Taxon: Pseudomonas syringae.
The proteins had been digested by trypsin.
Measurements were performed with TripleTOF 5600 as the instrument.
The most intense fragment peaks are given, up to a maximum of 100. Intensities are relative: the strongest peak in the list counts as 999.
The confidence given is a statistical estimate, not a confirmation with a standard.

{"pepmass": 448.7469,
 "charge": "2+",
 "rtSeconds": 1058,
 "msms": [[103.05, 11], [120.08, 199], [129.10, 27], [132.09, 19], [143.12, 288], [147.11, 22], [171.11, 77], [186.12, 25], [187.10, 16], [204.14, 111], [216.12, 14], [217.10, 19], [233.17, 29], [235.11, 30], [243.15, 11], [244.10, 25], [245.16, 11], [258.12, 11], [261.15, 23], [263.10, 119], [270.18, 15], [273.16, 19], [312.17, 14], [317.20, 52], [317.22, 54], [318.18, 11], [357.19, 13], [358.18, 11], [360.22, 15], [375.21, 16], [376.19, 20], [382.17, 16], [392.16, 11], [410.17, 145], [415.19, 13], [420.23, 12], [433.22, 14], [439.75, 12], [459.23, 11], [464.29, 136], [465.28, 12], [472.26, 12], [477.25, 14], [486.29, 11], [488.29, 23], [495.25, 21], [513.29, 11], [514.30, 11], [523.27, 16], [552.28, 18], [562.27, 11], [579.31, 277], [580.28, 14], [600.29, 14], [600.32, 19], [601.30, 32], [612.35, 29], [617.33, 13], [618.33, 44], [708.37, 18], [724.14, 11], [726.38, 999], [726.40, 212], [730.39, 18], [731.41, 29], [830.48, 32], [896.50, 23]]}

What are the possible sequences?
VAVM[Oxidation]YLGK (prob. 0.90)

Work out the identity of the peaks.
y6+ 726.38, a2+ 143.12, internal VM[Oxidation]Y 410.17, y2+ 204.14, b2+ 171.11, y3+ 317.22, y2-H2O+ 186.12, y1+ 147.11, a5+ 552.28, b3+ 270.18, b5+ 580.28, precursor-H2O++ 439.75, b5-H2O+ 562.27

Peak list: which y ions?
y1, y2, y3 and y6.

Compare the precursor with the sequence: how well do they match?
The m/z calculates to 448.7491, so the error is -5.0 ppm.